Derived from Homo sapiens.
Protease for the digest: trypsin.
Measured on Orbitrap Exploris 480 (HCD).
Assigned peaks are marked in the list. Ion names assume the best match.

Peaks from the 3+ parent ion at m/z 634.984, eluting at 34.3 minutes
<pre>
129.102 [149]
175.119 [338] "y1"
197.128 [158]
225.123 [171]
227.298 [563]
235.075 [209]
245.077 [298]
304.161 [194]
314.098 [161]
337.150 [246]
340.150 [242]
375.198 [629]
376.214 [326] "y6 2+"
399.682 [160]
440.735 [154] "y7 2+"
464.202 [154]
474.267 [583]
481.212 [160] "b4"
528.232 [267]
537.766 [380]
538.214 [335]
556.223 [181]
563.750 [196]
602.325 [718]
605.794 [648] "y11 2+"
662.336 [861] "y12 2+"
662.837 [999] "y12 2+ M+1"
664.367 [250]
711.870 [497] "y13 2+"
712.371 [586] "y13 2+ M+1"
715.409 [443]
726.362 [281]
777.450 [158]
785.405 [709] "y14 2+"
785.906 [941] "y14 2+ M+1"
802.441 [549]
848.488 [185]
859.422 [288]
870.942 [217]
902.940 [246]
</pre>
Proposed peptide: VSM[Oxidation]FVLGTGDEPPPERR
How sure: 0.90
PTMs: oxidation on M3
Elemental formula: C82H131N23O27S
Intensity explained: 42%
Bond coverage: 7 of 16